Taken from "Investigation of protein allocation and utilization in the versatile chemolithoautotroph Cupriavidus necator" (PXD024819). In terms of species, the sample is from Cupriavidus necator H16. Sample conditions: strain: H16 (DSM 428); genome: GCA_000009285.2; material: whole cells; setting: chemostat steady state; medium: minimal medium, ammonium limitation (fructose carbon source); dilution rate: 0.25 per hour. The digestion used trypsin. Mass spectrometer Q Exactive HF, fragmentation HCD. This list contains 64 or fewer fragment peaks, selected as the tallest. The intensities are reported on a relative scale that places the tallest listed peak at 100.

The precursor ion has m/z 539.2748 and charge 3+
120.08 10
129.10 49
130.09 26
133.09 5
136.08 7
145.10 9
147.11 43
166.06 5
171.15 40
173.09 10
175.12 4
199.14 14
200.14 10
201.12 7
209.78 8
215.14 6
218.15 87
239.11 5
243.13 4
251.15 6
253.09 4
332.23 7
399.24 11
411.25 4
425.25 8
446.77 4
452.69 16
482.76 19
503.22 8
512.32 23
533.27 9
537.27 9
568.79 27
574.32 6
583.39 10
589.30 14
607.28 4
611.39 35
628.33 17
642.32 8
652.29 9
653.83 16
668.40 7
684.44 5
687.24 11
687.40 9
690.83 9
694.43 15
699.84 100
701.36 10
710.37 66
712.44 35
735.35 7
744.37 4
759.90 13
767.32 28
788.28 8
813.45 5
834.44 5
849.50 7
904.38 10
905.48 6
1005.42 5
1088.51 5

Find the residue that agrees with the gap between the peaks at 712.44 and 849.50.
Delta = 137.06; match: histidine (H) (residue mass 137.06).

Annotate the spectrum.
120.08 imm. F, 129.10 y1-H2O, 130.09 y1-NH3, 147.11 y1, 200.14 y2-H2O, 201.12 y2-NH3, 215.14 int(IE-CO), 218.15 y2, 239.11 int(TH), 243.13 int(IE), 253.09 int(HD), 399.24 b3, 425.25 b7 2+, 452.69 y8 2+, 482.76 b8 2+, 503.22 y9 2+, 512.32 b4, 533.27 p-H2O 3+, 537.27 y5, 568.79 b10 2+, 583.39 a5, 611.39 b5, 642.32 b11 2+, 652.29 y6, 684.44 a6, 690.83 b12-H2O 2+, 694.43 b6-H2O, 699.84 b12 2+, 712.44 b6, 735.35 b13 2+, 767.32 y7, 849.50 b7, 904.38 y8, 1005.42 y9

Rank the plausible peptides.
RIELVTHDDGFDAK
Confidence: very high
Also possible: nothing close

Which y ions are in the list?
y1, y2, y5, y6, y7, y8 and y9.

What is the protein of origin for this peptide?
ABC transporter permease (H16_B0061, Q0K557), residues 73 to 86.

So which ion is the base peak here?
The ion observed at m/z 699.84 is b12 2+. It represents the first 12 residues (RIELVTHDDGFD), charge 2+.

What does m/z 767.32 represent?
m/z 767.32 is assigned as y7, that is, the last 7 residues (DDGFDAK), charge 1+.